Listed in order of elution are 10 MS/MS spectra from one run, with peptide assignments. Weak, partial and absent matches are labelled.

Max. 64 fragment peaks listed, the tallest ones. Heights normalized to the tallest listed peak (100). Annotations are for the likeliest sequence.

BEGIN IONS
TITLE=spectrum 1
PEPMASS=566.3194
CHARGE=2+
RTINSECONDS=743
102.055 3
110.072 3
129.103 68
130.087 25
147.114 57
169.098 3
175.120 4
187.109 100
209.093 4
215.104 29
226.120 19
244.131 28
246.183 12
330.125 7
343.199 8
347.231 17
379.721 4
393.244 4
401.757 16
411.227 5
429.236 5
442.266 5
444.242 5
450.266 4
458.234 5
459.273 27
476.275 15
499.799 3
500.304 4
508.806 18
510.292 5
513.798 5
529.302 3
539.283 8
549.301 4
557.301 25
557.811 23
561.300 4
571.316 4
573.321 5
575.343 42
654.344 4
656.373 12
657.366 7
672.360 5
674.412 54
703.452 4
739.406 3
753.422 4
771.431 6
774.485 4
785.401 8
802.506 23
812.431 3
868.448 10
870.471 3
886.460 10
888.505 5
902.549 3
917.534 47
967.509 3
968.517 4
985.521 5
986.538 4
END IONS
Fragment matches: 147.114 -> y1 | 246.183 -> y2 | 347.231 -> y3 | 476.275 -> y4 | 575.343 -> y5 | 674.412 -> y6 | 802.506 -> y7 | 401.757 -> y7^2 | 917.534 -> y8 | 459.273 -> y8^2 | 508.806 -> y9^2 | 215.104 -> b2 | 458.234 -> b4 | 557.301 -> b5 | 656.373 -> b6 | 785.401 -> b7 | 886.460 -> b8 | 985.521 -> b9 | 129.103 -> y1-18 | 130.087 -> y1-17 | 393.244 -> y7-17^2 | 450.266 -> y8-18^2 | 499.799 -> y9-18^2 | 539.283 -> b5-18 | 868.448 -> b8-18 | 967.509 -> b9-18 | 187.109 -> a2 | 529.302 -> a5 | 557.811 -> p-17^2 | 244.131 -> int DK | 343.199 -> int VDK | 429.236 -> int VVET | 442.266 -> int VDKV | 102.055 -> immonium E | 968.517 -> b9-18+i
Suggested sequence: DVDKVVETVK [very high, 99%]
Calculated mass: 1130.6183 Da | Explained intensity: 84% | Bonds covered: 9 of 9 | Protein: Malate dehydrogenase (Oxaloacetate-decarboxylating) (DEACI_2825, A0A8S0XCG2) | Species: Acididesulfobacillus acetoxydans | Observed mass: 1130.624 Da

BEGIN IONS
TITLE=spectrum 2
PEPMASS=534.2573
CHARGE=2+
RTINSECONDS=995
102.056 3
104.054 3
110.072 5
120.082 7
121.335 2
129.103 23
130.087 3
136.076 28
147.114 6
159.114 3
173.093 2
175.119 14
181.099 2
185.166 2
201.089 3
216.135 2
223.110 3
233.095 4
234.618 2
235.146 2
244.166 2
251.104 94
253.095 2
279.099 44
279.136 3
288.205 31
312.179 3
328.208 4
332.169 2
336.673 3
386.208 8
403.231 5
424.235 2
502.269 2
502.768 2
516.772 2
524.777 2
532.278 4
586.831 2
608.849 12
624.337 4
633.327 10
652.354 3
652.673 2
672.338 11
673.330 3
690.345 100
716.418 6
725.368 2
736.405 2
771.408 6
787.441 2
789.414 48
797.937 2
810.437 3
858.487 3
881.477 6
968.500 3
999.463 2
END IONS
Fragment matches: 175.119 -> y1 | 288.205 -> y2 | 403.231 -> y3 | 532.278 -> y4 | 633.327 -> y5 | 690.345 -> y6 | 789.414 -> y7 | 279.099 -> b2 | 386.208 -> y3-17 | 672.338 -> y6-18 | 336.673 -> y6-18^2 | 771.408 -> y7-18 | 251.104 -> a2 | 102.056 -> immonium E | 136.076 -> immonium Y
Suggested sequence: DYVGTEDLR [very high, 99%]
Calculated mass: 1066.4931 Da | Explained intensity: 72% | Bonds covered: 7 of 8 | Protein: DNA mismatch repair protein MutS (mutS, A0A8S0WGJ1) | Species: Acididesulfobacillus acetoxydans | Observed mass: 1066.500 Da

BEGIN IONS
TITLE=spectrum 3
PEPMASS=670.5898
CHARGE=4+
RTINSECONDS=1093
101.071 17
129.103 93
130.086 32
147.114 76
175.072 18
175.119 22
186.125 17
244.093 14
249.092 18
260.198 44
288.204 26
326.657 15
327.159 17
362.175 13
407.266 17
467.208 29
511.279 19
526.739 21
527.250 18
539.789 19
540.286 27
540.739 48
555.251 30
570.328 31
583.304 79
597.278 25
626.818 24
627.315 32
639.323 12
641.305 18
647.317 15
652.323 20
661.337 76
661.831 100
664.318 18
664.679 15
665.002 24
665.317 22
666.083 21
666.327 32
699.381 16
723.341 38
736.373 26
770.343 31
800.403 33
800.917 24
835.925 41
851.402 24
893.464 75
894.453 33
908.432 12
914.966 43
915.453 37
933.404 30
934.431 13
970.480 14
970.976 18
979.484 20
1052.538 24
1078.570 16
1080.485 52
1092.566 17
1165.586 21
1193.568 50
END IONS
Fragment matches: 147.114 -> y1 | 736.373 -> y13^2 | 800.403 -> y14^2 | 835.925 -> y15^2 | 914.966 -> y17^2 | 555.251 -> b5 | 326.657 -> b6^2 | 723.341 -> b7 | 362.175 -> b7^2 | 851.402 -> b8 | 908.432 -> b9 | 1080.485 -> b11 | 129.103 -> y1-18 | 130.086 -> y1-17 | 970.480 -> y18-17^2 | 666.083 -> p-18^4 | 666.327 -> p-17^4 | 101.071 -> immonium Q | 970.976 -> y18-17^2+i
Suggested sequence: (pyro)-QTARDPAQGTAQEAAEEARRESVPK [high, 90%]
Calculated mass: 2678.3008 Da | Explained intensity: 33% | Bonds covered: 9 of 24 | Protein: Exo-alpha-sialidase (DEACI_2063, A0A8S0Y4R9) | Species: Acididesulfobacillus acetoxydans | Observed mass: 2678.330 Da

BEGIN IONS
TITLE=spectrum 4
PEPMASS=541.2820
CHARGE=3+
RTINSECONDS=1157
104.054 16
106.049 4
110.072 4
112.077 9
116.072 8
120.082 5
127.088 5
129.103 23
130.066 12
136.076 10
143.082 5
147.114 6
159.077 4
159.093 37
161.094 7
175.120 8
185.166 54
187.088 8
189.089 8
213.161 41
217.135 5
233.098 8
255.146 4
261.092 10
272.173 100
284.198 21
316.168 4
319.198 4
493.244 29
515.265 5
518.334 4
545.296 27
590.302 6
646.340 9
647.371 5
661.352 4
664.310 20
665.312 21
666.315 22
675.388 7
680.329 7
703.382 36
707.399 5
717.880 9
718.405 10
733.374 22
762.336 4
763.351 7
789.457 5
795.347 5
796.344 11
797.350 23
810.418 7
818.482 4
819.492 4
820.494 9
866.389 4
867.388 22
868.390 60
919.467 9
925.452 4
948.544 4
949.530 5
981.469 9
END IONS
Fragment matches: 147.114 -> y1 | 319.198 -> y3 | 545.296 -> y5 | 646.340 -> y6 | 733.374 -> y7 | 919.467 -> y8 | 493.244 -> b5 | 590.302 -> b6 | 703.382 -> b7 | 129.103 -> y1-18 | 675.388 -> a7 | 136.076 -> immonium Y | 159.093 -> immonium W
Suggested sequence: KGYSGPIWSTPETAK [very high, 99%]
Calculated mass: 1620.8148 Da | Explained intensity: 26% | Bonds covered: 8 of 14 | Protein: Ribonuclease TTHA0252 (DEACI_2522, A0A8S0WGF7) | Species: Acididesulfobacillus acetoxydans | Observed mass: 1620.824 Da
Likely co-fragmented peptide: VLAMGGYDPR [z=2] - 175.120 -> y1 | 213.161 -> b2 | 272.173 -> y2 | 284.198 -> b3 | 664.310 -> y6 | 795.347 -> y7 | 866.389 -> y8

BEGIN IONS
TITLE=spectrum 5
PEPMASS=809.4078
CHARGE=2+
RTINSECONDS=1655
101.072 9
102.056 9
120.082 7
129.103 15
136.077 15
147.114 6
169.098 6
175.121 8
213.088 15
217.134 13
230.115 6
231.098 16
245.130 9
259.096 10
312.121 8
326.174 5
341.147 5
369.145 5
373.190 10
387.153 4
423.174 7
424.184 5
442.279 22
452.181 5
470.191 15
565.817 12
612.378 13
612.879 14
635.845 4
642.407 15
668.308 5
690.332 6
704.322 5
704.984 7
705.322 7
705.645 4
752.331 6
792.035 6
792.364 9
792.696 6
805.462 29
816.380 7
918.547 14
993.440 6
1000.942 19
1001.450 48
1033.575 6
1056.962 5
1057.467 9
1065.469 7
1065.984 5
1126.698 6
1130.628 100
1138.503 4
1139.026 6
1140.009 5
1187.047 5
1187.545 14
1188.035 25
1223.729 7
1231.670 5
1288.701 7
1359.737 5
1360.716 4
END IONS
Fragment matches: 175.121 -> y1 | 442.279 -> y4 | 805.462 -> y7 | 918.547 -> y8 | 1033.575 -> y9 | 1130.628 -> y10 | 565.817 -> y10^2 | 1231.670 -> y11 | 1288.701 -> y12 | 1359.737 -> y13 | 259.096 -> b2 | 387.153 -> b4 | 635.845 -> y12-18^2 | 312.121 -> b3-18 | 369.145 -> b4-18 | 470.191 -> b5-18 | 102.056 -> a1 | 231.098 -> a2 | 169.098 -> int PA | 213.088 -> int PD | 230.115 -> int AGT | 326.174 -> int PDI | 136.077 -> immonium Y
Suggested sequence: EEAGTPDIYSLPAVR [high, 90%]
Calculated mass: 1616.8046 Da | Explained intensity: 46% | Bonds covered: 9 of 14 | Protein: siroheme decarboxylase (DEACI_2422, A0A8S0WP75) | Species: Acididesulfobacillus acetoxydans | Observed mass: 1616.801 Da

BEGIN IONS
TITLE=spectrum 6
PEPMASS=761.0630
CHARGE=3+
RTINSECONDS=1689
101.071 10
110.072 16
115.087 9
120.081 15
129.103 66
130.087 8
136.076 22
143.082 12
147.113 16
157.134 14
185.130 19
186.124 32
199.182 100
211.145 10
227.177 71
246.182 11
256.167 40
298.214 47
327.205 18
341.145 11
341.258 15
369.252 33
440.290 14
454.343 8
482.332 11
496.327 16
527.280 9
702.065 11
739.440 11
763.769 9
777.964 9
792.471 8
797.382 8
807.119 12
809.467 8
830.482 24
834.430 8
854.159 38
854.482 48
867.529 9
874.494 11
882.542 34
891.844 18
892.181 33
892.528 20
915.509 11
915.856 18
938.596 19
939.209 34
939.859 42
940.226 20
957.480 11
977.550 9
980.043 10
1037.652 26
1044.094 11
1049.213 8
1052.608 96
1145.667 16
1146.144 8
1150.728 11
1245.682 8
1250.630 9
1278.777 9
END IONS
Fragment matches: 147.113 -> y1 | 246.182 -> y2 | 874.494 -> y8 | 797.382 -> b14^2 | 129.103 -> y1-18 | 130.087 -> y1-17 | 110.072 -> immonium H | 120.081 -> immonium F | 136.076 -> immonium Y
Suggested sequence: AMGKHEDFYTKVADDITLVK [low, 60%] or something else [low, 40%]
Observed mass: 2280.167 Da
Likely co-fragmented peptide: LLAALAAEGKPQDPLFQQIVAKKDHLVK [z=4] - 227.177 -> b2 | 298.214 -> b3 | 369.252 -> b4 | 482.332 -> b5 | 496.327 -> y4 | 1037.652 -> y9 | 1150.728 -> y10

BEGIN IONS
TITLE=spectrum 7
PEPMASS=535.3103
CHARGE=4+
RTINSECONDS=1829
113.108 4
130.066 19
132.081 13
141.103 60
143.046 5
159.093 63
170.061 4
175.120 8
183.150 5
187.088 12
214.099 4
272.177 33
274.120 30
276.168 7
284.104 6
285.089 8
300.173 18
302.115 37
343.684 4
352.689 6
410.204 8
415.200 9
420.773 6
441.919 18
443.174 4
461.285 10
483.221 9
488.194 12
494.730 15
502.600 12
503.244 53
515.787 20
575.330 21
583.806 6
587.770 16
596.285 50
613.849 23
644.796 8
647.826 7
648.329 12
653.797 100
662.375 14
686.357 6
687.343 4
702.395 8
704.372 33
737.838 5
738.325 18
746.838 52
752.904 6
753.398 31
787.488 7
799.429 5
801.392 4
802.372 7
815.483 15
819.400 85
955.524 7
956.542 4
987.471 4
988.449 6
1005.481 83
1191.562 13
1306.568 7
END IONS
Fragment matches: 175.120 -> y1 | 515.787 -> y8^2 | 613.849 -> y10^2 | 662.375 -> y11^2 | 441.919 -> y11^3 | 702.395 -> b6 | 815.483 -> b7 | 787.488 -> a7
Suggested sequence: FLREVGLPPVPQMVFRPR [high, 90%]
Calculated mass: 2137.1983 Da | Explained intensity: 9% | Bonds covered: 5 of 17 | Protein: Sulfite reductase (NADPH) (DEACI_0668, A0A8S0W6P1) | Species: Acididesulfobacillus acetoxydans | Observed mass: 2137.212 Da
Likely co-fragmented peptide: IWDWWDENGKTR [z=3] - 276.168 -> y2 | 300.173 -> b2 | 415.200 -> b3 | 461.285 -> y4 | 575.330 -> y5 | 704.372 -> y6 | 819.400 -> y7 | 1005.481 -> y8 | 1191.562 -> y9

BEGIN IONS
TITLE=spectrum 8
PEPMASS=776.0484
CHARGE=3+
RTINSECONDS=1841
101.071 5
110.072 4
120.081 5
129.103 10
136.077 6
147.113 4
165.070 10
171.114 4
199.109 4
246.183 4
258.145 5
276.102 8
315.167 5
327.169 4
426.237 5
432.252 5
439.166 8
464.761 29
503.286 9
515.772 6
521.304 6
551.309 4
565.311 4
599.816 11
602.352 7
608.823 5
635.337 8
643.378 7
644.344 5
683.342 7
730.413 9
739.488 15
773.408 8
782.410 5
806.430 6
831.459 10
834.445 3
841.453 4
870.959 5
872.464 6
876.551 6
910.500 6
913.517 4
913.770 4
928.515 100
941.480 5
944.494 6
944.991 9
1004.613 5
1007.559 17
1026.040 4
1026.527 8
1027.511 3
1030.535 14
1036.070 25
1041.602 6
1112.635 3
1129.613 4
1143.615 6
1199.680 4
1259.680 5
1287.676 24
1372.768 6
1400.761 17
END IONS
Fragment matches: 739.488 -> y6 | 876.551 -> y7 | 1004.613 -> y9 | 806.430 -> y14^2 | 870.959 -> y15^2 | 944.494 -> y16^2 | 1026.040 -> y17^2 | 276.102 -> b2 | 439.166 -> b3 | 101.071 -> immonium Q | 110.072 -> immonium H | 120.081 -> immonium F | 136.077 -> immonium Y | 944.991 -> y16^2+i
Suggested sequence: M(ox)QYFESDYLEGAHPLILQR [high, 90%]
Calculated mass: 2325.1100 Da | Explained intensity: 16% | Bonds covered: 7 of 18 | Protein: Threonine aldolase (DEACI_2812, A0A8S0W994) | Species: Acididesulfobacillus acetoxydans | Observed mass: 2325.123 Da
Likely co-fragmented peptide: SGIGPVTRFDVSALPTQVAGEVK [z=3] - 147.113 -> y1 | 246.183 -> y2 | 258.145 -> b3 | 315.167 -> b4 | 432.252 -> y4 | 503.286 -> y5 | 602.352 -> y6 | 730.413 -> y7 | 831.459 -> y8 | 928.515 -> y9 | 1030.535 -> b10 | 1041.602 -> y10 | 1112.635 -> y11 | 1129.613 -> b11 | 1199.680 -> y12 | 1287.676 -> b13 | 1400.761 -> b14

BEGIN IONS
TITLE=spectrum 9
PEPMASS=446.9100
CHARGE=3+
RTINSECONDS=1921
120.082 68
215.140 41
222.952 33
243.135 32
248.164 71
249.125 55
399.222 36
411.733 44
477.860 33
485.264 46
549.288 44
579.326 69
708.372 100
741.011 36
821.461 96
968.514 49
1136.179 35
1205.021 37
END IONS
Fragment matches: 579.326 -> y4 | 708.372 -> y5 | 821.461 -> y6 | 968.514 -> y7 | 549.288 -> y8^2 | 215.140 -> int IE-28 | 243.135 -> int IE | 120.082 -> immonium F
Suggested sequence: GAIEFLEEFKR [very high, 99%]
Calculated mass: 1337.6980 Da | Explained intensity: 54% | Bonds covered: 5 of 10 | Protein: Selenate reductase, YgfK subunit (DEACI_0297, A0A8S0Y4I8) | Species: Acididesulfobacillus acetoxydans | Observed mass: 1337.708 Da

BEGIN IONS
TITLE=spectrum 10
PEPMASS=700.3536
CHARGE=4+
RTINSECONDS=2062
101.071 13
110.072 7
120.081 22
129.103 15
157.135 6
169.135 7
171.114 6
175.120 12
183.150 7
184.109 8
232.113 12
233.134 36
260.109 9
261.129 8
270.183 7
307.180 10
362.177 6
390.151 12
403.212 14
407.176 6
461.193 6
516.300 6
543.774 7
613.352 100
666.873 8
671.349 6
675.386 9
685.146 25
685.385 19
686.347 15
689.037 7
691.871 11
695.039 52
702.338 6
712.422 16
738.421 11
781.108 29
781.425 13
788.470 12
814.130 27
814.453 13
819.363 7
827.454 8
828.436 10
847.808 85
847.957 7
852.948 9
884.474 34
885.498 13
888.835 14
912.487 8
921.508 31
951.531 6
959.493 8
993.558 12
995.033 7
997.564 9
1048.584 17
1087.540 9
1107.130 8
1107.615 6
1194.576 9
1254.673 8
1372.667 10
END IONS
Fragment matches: 675.386 -> y6 | 788.470 -> y7 | 951.531 -> y8 | 1048.584 -> y9 | 819.363 -> b13^2 | 129.103 -> y1-18 | 184.109 -> a2 | 101.071 -> immonium Q | 110.072 -> immonium H | 120.081 -> immonium F
Suggested sequence: NPHYFMKDQYGQQLPYLAGITWK [low, 60%] or something else [low, 40%]
Observed mass: 2797.385 Da
Likely co-fragmented peptide: QMFAQLKEQLGDVPLPMR [z=3] - 175.120 -> y1 | 260.109 -> b2 | 403.212 -> y3 | 407.176 -> b3 | 516.300 -> y4 | 613.352 -> y5 | 712.422 -> y6

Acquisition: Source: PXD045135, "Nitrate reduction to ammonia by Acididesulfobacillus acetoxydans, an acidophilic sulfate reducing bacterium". The sample originates from Acididesulfobacillus acetoxydans. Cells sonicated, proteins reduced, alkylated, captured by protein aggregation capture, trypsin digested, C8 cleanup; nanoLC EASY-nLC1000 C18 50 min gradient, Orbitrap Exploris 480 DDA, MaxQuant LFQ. Sample conditions: strain: DSM 29876; material: cells; medium: anoxic basal medium with glycerol and yeast extract; time: mid-exponential phase; treatment: nitrate as electron acceptor (20 mM nitrate). Proteins were cut into peptides with trypsin. Acquisition details: instrument Orbitrap Exploris 480, fragmentation HCD.